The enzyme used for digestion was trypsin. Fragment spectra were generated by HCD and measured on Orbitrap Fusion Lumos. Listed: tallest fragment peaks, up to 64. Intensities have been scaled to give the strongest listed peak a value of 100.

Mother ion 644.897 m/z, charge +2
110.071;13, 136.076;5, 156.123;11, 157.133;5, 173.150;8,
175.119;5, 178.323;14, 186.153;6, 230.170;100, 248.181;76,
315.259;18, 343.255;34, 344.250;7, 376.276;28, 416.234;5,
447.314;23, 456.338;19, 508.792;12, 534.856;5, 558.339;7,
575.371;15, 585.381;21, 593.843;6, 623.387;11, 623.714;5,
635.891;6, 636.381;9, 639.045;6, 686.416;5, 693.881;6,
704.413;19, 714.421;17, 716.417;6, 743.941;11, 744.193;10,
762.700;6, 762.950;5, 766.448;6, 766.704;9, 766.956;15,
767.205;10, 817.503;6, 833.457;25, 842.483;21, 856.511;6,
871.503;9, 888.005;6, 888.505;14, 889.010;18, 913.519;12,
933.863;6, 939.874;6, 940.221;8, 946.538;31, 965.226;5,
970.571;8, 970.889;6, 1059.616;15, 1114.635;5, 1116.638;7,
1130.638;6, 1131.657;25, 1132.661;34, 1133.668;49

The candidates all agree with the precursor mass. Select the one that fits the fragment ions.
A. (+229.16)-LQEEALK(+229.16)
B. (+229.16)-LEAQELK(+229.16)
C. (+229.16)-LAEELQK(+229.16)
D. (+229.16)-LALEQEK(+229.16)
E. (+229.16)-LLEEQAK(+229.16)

The peptide is (+229.16)-LLEEQAK(+229.16) (E).

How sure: 90%
Other contenders: (+229.16)-LIEEQAK(+229.16) [5%]
What each peak is under the best match: 230.170 (cleaved tag) | 315.259 (a1) | 343.255 (b1) | 376.276 (y1) | 447.314 (y2) | 456.338 (b2) | 575.371 (y3) | 585.381 (b3) | 635.891 (parent-H2O^2) | 636.381 (parent-NH3^2) | 704.413 (y4) | 714.421 (b4) | 833.457 (y5) | 842.483 (b5) | 913.519 (b6) | 946.538 (y6)